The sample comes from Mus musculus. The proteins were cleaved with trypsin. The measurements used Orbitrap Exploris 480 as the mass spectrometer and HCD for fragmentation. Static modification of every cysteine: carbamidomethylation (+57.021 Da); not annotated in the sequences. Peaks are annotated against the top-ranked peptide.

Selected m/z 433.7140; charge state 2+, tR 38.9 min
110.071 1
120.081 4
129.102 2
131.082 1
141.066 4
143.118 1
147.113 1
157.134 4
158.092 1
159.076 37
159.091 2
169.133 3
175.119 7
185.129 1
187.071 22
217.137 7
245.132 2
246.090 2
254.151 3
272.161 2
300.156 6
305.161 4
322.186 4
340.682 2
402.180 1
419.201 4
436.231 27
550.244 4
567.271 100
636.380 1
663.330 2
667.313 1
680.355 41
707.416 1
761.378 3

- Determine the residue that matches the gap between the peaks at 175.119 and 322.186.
  Gap of 147.067 observed, consistent with residue mass 147.068 for phenylalanine (F).

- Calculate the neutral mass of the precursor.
  865.413 Da, which is the difference m/z − 1.00728 multiplied by 2.

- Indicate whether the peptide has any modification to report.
  Nope.

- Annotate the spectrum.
  175.119 y1
322.186 y2
436.231 y3
567.271 y4
680.355 y5
340.682 y5^2
187.071 b2
300.156 b3
158.092 y1-NH3
305.161 y2-NH3
419.201 y3-NH3
550.244 y4-NH3
663.330 y5-NH3
159.076 a2
272.161 a3
157.134 int. AI-CO
185.129 int. AI
217.137 int. IM-CO
245.132 int. IM
246.090 int. MN
120.081 Imm-F

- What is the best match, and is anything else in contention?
    DAIMNFR | 99%

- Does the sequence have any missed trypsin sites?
  Zero.

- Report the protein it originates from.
  Elongation factor 2 (Eef2, P58252), residues 302 to 308.

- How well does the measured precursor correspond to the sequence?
  The error is +2.1 ppm, given a calculated m/z of 433.7131.